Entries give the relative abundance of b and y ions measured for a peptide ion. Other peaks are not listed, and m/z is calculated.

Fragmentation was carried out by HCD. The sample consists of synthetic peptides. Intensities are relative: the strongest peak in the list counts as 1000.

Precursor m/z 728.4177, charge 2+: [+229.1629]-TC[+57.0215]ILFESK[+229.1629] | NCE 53
331.218 : 900 "b1", 376.276 : 150 "y1", 463.308 : 90 "y2", 491.249 : 1000 "b2", 592.350 : 40 "y3", 604.333 : 240 "b3",
717.417 : 90 "b4", 739.419 : 20 "y4", 852.503 : 10 "y5", 864.485 : 10 "b5"

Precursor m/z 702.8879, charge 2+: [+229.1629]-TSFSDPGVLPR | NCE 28
272.172 : 20 "y2", 331.218 : 30 "b1", 418.250 : 10 "b2", 638.398 : 1000 "y6", 767.377 : 770 "b5", 1020.520 : 10 "b8",
1074.558 : 10 "y10", 1133.604 : 10 "b9"

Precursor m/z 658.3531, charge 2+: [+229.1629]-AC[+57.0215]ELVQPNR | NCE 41
175.119 : 410 "y1", 289.162 : 20 "y2", 301.207 : 240 "b1", 386.215 : 320 "y3", 461.238 : 180 "b2", 514.273 : 120 "y4",
590.281 : 830 "b3", 613.342 : 120 "y5", 703.365 : 1000 "b4", 726.426 : 250 "y6", 802.433 : 590 "b5", 855.468 : 100 "y7",
930.492 : 350 "b6", 1015.499 : 230 "y8"

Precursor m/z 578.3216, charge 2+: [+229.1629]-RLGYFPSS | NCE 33
106.050 : 10 "y1", 193.082 : 70 "y2", 290.135 : 1000 "y3", 360.224 : 140 "b4(2+)", 386.271 : 80 "b1", 433.758 : 490 "b5(2+)",
437.203 : 110 "y4", 482.284 : 420 "b6(2+)", 525.800 : 480 "b7(2+)", 556.377 : 30 "b3", 719.440 : 170 "b4", 866.509 : 410 "b5"

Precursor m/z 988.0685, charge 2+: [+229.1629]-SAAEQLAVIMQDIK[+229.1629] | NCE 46
317.202 : 640 "b1", 376.276 : 570 "y1", 388.239 : 720 "b2", 459.276 : 660 "b3", 489.360 : 490 "y2", 588.319 : 840 "b4",
604.387 : 80 "y3", 716.378 : 1000 "b5", 732.445 : 40 "y4", 829.462 : 430 "b6", 863.486 : 50 "y5", 900.499 : 360 "b7",
976.570 : 20 "y6", 999.567 : 80 "b8"

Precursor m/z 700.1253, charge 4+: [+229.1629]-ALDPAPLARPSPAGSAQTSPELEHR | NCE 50
175.119 : 310 "y1", 301.207 : 270 "b1", 312.178 : 260 "y2", 390.704 : 20 "y6(2+)", 414.291 : 170 "b2", 441.220 : 50 "y3",
529.318 : 1000 "b3", 554.305 : 130 "y4", 567.845 : 20 "b9(2+)", 626.371 : 70 "b4", 659.888 : 20 "b11(2+)", 683.347 : 90 "y5",
697.408 : 180 "b5", 743.933 : 10 "b13(2+)", 772.443 : 30 "b14(2+)", 780.400 : 180 "y6", 815.959 : 20 "b15(2+)", 867.432 : 60 "y7",
907.545 : 30 "b7", 968.480 : 50 "y8", 978.582 : 30 "b8"

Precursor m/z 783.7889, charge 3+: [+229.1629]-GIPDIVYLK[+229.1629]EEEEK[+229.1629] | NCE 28
287.192 : 230 "b1", 376.276 : 280 "y1", 400.276 : 1000 "b2", 505.318 : 160 "y2", 612.355 : 380 "b4", 625.356 : 130 "y6(2+)",
634.361 : 130 "y3", 681.898 : 130 "y7(2+)", 725.440 : 80 "b5", 729.460 : 190 "b9(2+)", 763.429 : 270 "y8(2+)", 793.982 : 120 "b10(2+)",
812.964 : 70 "y9(2+)", 824.508 : 80 "b6", 858.503 : 100 "b11(2+)", 869.506 : 270 "y10(2+)", 892.446 : 80 "y5", 923.024 : 80 "b12(2+)",
975.545 : 580 "y12(2+)", 987.571 : 110 "b7", 1032.087 : 30 "y13(2+)", 1100.655 : 10 "b8", 1249.704 : 20 "y6"

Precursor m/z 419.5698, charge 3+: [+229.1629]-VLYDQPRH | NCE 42
156.077 : 260 "y1", 205.119 : 30 "y3(2+)", 312.178 : 60 "y2", 329.239 : 1000 "b1", 409.231 : 260 "y3", 442.323 : 650 "b2",
537.289 : 70 "y4", 605.386 : 90 "b3", 652.316 : 50 "y5", 720.413 : 100 "b4"

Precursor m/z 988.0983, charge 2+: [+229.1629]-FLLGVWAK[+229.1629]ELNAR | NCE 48
175.119 : 200 "y1", 246.156 : 50 "y2", 360.199 : 50 "y3", 377.239 : 1000 "b1", 473.283 : 150 "y4", 490.323 : 430 "b2",
602.326 : 40 "y5", 603.407 : 150 "b3", 660.428 : 320 "b4", 759.497 : 130 "b5", 945.576 : 30 "b6", 959.584 : 20 "y6",
1016.613 : 20 "b7", 1030.621 : 30 "y7", 1216.700 : 40 "y8", 1372.790 : 30 "y10"

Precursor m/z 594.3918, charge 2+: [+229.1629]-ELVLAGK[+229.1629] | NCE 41
359.213 : 950 "b1", 376.276 : 510 "y1", 433.297 : 470 "y2", 472.297 : 1000 "b2", 504.334 : 610 "y3", 571.365 : 930 "b3",
617.418 : 520 "y4", 684.449 : 460 "b4", 716.487 : 330 "y5", 755.486 : 210 "b5", 812.508 : 60 "b6", 829.571 : 190 "y6"

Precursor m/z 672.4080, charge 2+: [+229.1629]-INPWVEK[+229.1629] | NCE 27
343.254 : 960 "b1", 376.276 : 380 "y1", 395.737 : 20 "y4(2+)", 444.263 : 60 "y5(2+)", 457.297 : 1000 "b2", 501.285 : 110 "y6(2+)",
505.318 : 240 "y2", 554.350 : 40 "b3", 604.387 : 150 "y3", 740.429 : 50 "b4", 790.466 : 40 "y4", 839.498 : 60 "b5",
887.519 : 300 "y5", 968.540 : 60 "b6", 1001.562 : 230 "y6"

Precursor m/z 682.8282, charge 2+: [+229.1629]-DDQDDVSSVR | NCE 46
175.119 : 920 "y1", 274.187 : 130 "y2", 345.197 : 340 "b1", 361.219 : 90 "y3", 448.251 : 130 "y4", 460.224 : 570 "b2",
547.320 : 540 "y5", 588.283 : 160 "b3", 662.347 : 240 "y6", 703.310 : 330 "b4", 777.374 : 50 "y7", 818.337 : 1000 "b5",
905.432 : 120 "y8", 917.405 : 70 "b6", 1004.437 : 50 "b7", 1020.459 : 100 "y9"

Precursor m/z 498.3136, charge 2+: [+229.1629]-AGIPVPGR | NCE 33
175.119 : 420 "y1", 232.140 : 20 "y2", 301.207 : 190 "b1", 329.193 : 260 "y3", 358.229 : 260 "b2", 471.313 : 1000 "b3",
525.314 : 620 "y5", 568.366 : 120 "b4", 638.398 : 60 "y6", 667.434 : 820 "b5", 695.420 : 260 "y7", 821.508 : 160 "b7"